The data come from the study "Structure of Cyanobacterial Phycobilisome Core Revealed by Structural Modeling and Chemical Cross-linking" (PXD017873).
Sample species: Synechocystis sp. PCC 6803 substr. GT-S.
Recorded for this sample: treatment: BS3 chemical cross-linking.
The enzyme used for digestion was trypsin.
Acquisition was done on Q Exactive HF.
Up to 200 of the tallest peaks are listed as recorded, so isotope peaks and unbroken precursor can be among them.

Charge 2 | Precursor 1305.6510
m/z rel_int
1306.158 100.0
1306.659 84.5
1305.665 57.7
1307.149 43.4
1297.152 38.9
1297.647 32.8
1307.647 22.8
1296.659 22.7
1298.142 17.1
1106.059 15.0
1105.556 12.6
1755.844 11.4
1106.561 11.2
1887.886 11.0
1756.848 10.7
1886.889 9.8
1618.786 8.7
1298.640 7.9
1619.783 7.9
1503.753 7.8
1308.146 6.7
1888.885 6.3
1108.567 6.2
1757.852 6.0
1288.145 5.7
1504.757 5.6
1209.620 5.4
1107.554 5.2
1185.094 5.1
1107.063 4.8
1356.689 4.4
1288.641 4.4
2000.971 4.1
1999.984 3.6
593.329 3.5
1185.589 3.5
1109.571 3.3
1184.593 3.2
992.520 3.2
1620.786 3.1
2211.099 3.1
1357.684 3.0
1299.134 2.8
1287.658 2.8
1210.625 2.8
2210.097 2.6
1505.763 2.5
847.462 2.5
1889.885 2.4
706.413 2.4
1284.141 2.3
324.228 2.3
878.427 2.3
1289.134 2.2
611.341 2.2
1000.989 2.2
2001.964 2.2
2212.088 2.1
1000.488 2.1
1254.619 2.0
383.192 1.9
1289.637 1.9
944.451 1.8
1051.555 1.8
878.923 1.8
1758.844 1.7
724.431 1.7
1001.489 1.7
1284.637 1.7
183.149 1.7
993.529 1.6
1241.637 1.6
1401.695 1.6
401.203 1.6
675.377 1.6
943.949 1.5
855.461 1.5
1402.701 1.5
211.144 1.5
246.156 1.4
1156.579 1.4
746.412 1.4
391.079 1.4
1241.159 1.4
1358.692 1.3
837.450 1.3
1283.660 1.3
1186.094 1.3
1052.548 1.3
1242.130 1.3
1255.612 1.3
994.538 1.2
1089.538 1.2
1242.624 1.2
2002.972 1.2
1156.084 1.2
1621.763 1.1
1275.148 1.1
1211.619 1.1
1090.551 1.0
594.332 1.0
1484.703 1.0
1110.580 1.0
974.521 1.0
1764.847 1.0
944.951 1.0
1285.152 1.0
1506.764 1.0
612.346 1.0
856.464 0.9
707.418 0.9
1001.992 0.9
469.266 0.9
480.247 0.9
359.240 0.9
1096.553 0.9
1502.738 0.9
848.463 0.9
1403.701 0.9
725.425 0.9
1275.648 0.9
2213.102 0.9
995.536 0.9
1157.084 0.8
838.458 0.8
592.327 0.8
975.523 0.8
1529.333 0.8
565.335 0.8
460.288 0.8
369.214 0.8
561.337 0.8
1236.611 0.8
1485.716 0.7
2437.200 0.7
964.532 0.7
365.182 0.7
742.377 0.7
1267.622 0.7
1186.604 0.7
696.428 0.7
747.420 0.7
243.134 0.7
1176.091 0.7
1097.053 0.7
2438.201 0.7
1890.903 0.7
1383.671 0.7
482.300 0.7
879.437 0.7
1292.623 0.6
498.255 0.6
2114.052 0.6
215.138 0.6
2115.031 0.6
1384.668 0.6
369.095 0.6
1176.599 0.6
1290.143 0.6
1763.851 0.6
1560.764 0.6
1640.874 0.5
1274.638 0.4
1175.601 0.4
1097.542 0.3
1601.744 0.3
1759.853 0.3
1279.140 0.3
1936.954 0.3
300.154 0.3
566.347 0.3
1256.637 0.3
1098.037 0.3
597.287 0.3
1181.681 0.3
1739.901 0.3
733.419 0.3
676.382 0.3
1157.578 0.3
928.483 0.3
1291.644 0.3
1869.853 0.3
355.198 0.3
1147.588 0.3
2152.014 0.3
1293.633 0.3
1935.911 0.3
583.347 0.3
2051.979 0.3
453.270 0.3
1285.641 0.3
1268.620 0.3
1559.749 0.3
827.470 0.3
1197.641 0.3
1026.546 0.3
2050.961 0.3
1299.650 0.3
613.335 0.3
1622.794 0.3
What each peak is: [(183.149, "int. PI-CO"), (211.144, "int. PI"), (215.138, "a2+"), (243.134, "b2+"), (246.156, "y2+"), (300.154, "b3+"), (324.228, "int. PII"), (359.240, "y3+"), (369.214, "int. IGTP"), (383.192, "b4-H2O+"), (401.203, "b4+"), (460.288, "y4+"), (480.247, "b5-H2O+"), (498.255, "b5+"), (561.337, "y5+"), (583.347, "a6+"), (592.327, "int. PIIMH"), (593.329, "b6-H2O+"), (594.332, "b6-H2O+ M+1"), (611.341, "b6+"), (612.346, "b6+ M+1"), (675.377, "y6+"), (676.382, "y6+ M+1"), (696.428, "a7+"), (706.413, "b7-H2O+"), (707.418, "b7-H2O+ M+1"), (724.431, "b7+"), (746.412, "y7+"), (747.420, "y7+ M+1"), (827.470, "a8+"), (837.450, "b8-H2O+"), (838.458, "b8-H2O+ M+1"), (847.462, "y8+"), (848.463, "y8+ M+1"), (855.461, "b8+"), (856.464, "b8+ M+1"), (878.427, "y16++"), (878.923, "y16++ M+1"), (943.949, "y17++"), (944.451, "y17++ M+1"), (944.951, "y17++ M+2"), (964.532, "a9+"), (974.521, "b9-H2O+"), (975.523, "b9-H2O+ M+1"), (992.520, "b9+"), (993.529, "b9+ M+1"), (994.538, "b9+ M+2"), (995.536, "b9+ M+3"), (1000.488, "y18++"), (1000.989, "y18++ M+1"), (1001.489, "y18++ M+2"), (1001.992, "y18++ M+3"), (1051.555, "y10+"), (1089.538, "b10-H2O+"), (1090.551, "b10-H2O+ M+1"), (1096.553, "y20-H2O++"), (1097.053, "y20-H2O++ M+1"), (1105.556, "y20++"), (1106.059, "y20++ M+1"), (1106.561, "y20++ M+2"), (1107.063, "y20++ M+3"), (1108.567, "y11+"), (1109.571, "y11+ M+1"), (1110.580, "y11+ M+2"), (1156.084, "y21++"), (1156.579, "y21++ M+1"), (1157.084, "y21++ M+2"), (1157.578, "y21++ M+3"), (1175.601, "y22-H2O++"), (1176.091, "y22-NH3++"), (1176.599, "y22-NH3++ M+1"), (1184.593, "y22++"), (1185.094, "y22++ M+1"), (1185.589, "y22++ M+2"), (1186.094, "y22++ M+3"), (1209.620, "y12+"), (1210.625, "y12+ M+1"), (1211.619, "y12+ M+2"), (1236.611, "b11-H2O+"), (1254.619, "b11+"), (1255.612, "b11+ M+1"), (1296.659, "precursor-H2O++"), (1297.152, "precursor-H2O++ M+1"), (1297.647, "precursor-H2O++ M+2"), (1298.142, "precursor-H2O++ M+3"), (1356.689, "y13+"), (1357.684, "y13+ M+1"), (1358.692, "y13+ M+2"), (1383.671, "b12-H2O+"), (1384.668, "b12-H2O+ M+1"), (1401.695, "b12+"), (1402.701, "b12+ M+1"), (1403.701, "b12+ M+2"), (1502.738, "b13+"), (1503.753, "y14+"), (1504.757, "y14+ M+1"), (1505.763, "y14+ M+2"), (1506.764, "y14+ M+3"), (1559.749, "b14+"), (1601.744, "y15-NH3+"), (1618.786, "y15+"), (1619.783, "y15+ M+1"), (1620.786, "y15+ M+2"), (1755.844, "y16+"), (1756.848, "y16+ M+1"), (1757.852, "y16+ M+2"), (1758.844, "y16+ M+3"), (1763.851, "b16+"), (1764.847, "b16+ M+1"), (1869.853, "y17-NH3+"), (1886.889, "y17+"), (1887.886, "y17+ M+1"), (1888.885, "y17+ M+2"), (1889.885, "y17+ M+3"), (1935.911, "b18+"), (1999.984, "y18+"), (2000.971, "y18+ M+1"), (2001.964, "y18+ M+2"), (2002.972, "y18+ M+3"), (2210.097, "y20+"), (2211.099, "y20+ M+1"), (2212.088, "y20+ M+2"), (2213.102, "y20+ M+3")]
Match: EIGTPIIMHDFFTGGFTANTTLAR
P(correct): 0.99
Modified residues: none
Elemental formula: C118H180N30O35S
Calculated monoisotopic mass: 2609.2948 Da
Precursor error: -2.8 ppm
Matched intensity: 51%
Cleavages seen: 20 of 23